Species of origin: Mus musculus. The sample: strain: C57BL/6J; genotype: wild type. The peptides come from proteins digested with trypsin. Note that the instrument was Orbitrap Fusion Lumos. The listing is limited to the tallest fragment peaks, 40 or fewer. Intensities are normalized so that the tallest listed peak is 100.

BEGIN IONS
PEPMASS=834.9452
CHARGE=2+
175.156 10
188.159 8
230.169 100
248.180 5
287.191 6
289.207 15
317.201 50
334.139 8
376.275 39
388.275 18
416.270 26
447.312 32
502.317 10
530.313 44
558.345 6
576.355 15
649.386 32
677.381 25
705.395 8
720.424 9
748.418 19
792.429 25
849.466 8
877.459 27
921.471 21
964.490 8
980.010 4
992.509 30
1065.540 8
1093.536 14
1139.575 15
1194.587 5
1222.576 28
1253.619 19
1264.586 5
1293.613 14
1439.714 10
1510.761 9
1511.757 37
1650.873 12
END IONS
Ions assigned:
  376.275 y1
  447.312 y2
  576.355 y3
  705.395 y4
  792.429 y5
  921.471 y6
  992.509 y7
  1139.575 y8
  1253.619 y9
  317.201 b1
  416.270 b2
  530.313 b3
  677.381 b4
  748.418 b5
  877.459 b6
  964.490 b7
  1093.536 b8
  1222.576 b9
  1293.613 b10
  558.345 y3-H2O
  289.207 a1
  388.275 a2
  502.317 a3
  649.386 a4
  720.424 a5
  849.466 a6
  1065.540 a8
  1194.587 a9
  230.169 cleaved tag
Assignment: [TMT6plex]-SVNFAESEEAK[TMT6plex] (99%)
Modifications: a TMT 6/10/11-plex tag on the N-terminus and a TMT 6/10/11-plex tag on K11
Calculated monoisotopic mass: 1667.8772 Da
Error: -0.8 ppm
Matched intensity: 86%
Bonds covered: 10 of 10
Peptide ends: one end was not made by the enzyme
Order not shown by the fragments: none